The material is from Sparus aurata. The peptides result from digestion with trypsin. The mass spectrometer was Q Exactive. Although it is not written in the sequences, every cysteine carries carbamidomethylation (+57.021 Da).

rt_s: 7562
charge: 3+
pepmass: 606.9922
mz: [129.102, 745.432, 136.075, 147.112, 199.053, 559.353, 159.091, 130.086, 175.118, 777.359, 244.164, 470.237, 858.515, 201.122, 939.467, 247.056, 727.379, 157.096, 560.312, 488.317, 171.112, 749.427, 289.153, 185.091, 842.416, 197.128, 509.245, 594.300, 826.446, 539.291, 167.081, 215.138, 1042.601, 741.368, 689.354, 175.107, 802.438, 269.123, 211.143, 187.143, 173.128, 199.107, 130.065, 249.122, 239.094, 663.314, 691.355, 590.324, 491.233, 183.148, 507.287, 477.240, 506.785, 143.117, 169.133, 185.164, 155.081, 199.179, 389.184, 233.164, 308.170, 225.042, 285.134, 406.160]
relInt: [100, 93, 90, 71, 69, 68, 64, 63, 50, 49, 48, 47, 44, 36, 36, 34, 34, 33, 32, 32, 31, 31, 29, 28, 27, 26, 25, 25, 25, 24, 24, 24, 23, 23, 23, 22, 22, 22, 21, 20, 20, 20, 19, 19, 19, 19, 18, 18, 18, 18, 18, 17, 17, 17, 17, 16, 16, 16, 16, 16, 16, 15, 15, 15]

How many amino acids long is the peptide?
17 residues in total.

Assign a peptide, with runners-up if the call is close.
AVHSNPGNPSLWALLSR [99%]

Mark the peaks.
| m/z | ion |
|---|---|
| 175.12 | y1 +R |
| 488.32 | y4 +LLS |
| 559.35 | y5 +A |
| 745.43 | y6 +W |
| 858.52 | y7 +L |
| 1042.60 | y9 +PS |
| 171.11 | b2 +AV |
| 308.17 | b3 +H |
| 509.25 | b5 +SN |
| 663.31 | b7 +PG |
| 777.36 | b8 +N |
| 389.18 | b8^2+ |
| 491.23 | b5-18 |
| 143.12 | a2 |
| 269.12 | internal NPG |
| 159.09 | imm. W |

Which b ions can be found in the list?
b2, b3, b5, b7 and b8.

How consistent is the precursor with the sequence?
The error is +0.6 ppm relative to the theoretical m/z of 606.9918.